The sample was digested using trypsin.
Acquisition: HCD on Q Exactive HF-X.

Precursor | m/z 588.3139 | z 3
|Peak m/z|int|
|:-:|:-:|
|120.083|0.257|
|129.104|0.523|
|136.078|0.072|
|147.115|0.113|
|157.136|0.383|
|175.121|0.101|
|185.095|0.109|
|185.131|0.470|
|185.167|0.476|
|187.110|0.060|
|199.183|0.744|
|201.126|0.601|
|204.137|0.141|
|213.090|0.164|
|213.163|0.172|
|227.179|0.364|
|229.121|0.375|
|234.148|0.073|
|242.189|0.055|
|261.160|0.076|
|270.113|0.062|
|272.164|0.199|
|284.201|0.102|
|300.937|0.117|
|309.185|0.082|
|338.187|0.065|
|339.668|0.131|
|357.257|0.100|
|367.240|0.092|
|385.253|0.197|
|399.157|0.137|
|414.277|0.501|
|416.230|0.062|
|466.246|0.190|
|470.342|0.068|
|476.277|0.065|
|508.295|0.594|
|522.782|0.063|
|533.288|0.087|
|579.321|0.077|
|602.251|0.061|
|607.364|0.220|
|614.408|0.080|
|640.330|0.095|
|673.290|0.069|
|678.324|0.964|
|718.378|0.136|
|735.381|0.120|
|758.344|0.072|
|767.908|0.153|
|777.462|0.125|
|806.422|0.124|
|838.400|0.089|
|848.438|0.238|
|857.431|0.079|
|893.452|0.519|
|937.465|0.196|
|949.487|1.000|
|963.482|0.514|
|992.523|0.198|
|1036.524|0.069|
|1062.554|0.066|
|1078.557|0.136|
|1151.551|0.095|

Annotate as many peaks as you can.
y1 +R at 175.12, y2 +Y at 338.19, y4 +GL at 508.30, y5 +V at 607.36, y10 at 1036.52, y11 +D at 1151.55, y12^2 +K at 640.33, y14^2 +GV at 718.38, y15^2 +V at 767.91, b2 +DL at 229.12, a2 at 201.13, imm Y at 136.08

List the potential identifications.
DLVGVKDN(deam)GGEAVGLYR
Certainty: fairly confident

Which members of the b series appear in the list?
b2.